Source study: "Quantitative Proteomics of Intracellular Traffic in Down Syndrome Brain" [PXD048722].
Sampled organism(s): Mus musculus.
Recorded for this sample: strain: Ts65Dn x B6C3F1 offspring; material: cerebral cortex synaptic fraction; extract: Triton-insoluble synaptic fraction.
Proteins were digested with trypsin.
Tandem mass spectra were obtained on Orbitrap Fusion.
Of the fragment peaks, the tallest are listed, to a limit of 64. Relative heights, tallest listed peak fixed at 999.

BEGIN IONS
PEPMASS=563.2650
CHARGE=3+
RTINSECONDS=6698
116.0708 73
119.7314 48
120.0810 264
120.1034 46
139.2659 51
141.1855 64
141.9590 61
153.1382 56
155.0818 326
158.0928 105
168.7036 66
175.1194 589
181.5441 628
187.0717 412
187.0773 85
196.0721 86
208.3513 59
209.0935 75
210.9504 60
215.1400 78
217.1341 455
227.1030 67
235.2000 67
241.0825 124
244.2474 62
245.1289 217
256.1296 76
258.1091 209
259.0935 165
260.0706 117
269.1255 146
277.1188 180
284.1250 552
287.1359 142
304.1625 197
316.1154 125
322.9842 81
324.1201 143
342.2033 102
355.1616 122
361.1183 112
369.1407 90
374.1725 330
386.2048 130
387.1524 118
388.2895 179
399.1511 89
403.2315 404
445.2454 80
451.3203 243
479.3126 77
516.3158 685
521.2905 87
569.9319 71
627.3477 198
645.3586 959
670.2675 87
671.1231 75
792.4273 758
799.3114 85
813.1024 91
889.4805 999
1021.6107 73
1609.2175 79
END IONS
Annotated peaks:
  120.0810 Imm-F
  155.0818 PG internal
  158.0928 y1-NH3
  175.1194 y1
  187.0717 GE internal
  209.0935 EP-H2O internal
  217.1341 PF-CO internal
  227.1030 EP internal
  241.0825 EE-H2O internal
  245.1289 PF internal
  258.1091 b3
  259.0935 EE internal
  277.1188 FE internal
  284.1250 EPG internal
  287.1359 y2-NH3
  304.1625 y2
  316.1154 GEE internal
  342.2033 EIV internal
  369.1407 b4-H2O
  374.1725 EPF internal
  386.2048 y3-NH3
  387.1524 b4
  403.2315 y3
  445.2454 y7(2+)
  516.3158 y4
  627.3477 y5-H2O
  645.3586 y5
  670.2675 b7
  792.4273 y6
  799.3114 b8
  889.4805 y7
Possible peptides:
#1 AGEEEPGEPFEIVER (prob. 99%)
Mass error: -0.3 ppm; Matched intensity: 73%; Cleavages seen: 10 of 14; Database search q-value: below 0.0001; Protein match: Ankyrin-2 (Ank2, Q8C8R3); Protein's organism: Mus musculus; Order not fixed by the main ion series: A1-E3, E5-G7